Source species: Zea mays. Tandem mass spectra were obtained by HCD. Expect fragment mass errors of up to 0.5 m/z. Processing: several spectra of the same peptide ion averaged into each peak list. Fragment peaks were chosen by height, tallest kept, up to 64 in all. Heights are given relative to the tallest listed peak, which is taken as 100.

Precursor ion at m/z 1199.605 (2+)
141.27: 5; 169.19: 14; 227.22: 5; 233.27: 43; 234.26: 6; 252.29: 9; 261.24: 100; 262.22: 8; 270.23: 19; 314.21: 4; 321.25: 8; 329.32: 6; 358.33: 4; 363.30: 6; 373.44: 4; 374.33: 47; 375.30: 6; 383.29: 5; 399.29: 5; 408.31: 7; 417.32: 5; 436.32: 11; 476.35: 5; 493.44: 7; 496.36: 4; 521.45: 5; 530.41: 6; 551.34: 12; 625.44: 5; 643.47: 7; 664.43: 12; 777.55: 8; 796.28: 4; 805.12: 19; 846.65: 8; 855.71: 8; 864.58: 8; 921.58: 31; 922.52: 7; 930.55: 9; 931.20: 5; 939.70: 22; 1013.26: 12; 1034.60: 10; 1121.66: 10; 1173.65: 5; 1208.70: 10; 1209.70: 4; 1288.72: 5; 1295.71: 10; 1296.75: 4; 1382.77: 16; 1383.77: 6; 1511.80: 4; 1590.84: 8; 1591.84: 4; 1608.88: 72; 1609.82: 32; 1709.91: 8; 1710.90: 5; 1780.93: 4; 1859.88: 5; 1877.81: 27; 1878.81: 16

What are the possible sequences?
{"LFLFPATPESSSSLGSLLDDSSK": "99%"}

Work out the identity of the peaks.
b2 at 261.24 | y16 at 1608.88 | b3 at 374.33 | a2 at 233.27 | y16 isotope at 1609.82 | y9 at 921.58 | y19 at 1877.81 | y19++ at 939.70 | y16++ at 805.12 | y19 isotope at 1878.81 | y14 at 1382.77 | y6 at 664.43 | y5 at 551.34 | y20++ at 1013.26 | y4 at 436.32 | y11 at 1121.66 | y12 at 1208.70 | y10 at 1034.60 | y13 at 1295.71 | y19-H2O++ at 930.55 | y17-H2O++ or y8-H2O at 846.65 | y17 at 1709.91 | y17++ at 855.71 | y8 at 864.58 | y7 at 777.55 | y3 at 321.25 | y16-H2O at 1590.84 | a4 at 493.44 | y9 isotope at 922.52 | b3 isotope at 375.30 | y2 at 234.26 | y14 isotope at 1383.77 | b11-NH3 at 1173.65 | b4 at 521.45 | y17 isotope at 1710.90 | y19-H2O at 1859.88 | y18 at 1780.93 | y15 at 1511.80 | y13 isotope at 1296.75 | y12 isotope at 1209.70

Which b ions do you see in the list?
b2, b3 and b4.

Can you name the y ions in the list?
y2, y3, y4, y5, y6, y7, y8, y9, y10, y11, y12, y13, y14, y15, y16, y17, y18, y19 and y20.

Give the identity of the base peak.
The peak at m/z 261.24 is b2: the first 2 residues (LF), charge 1+.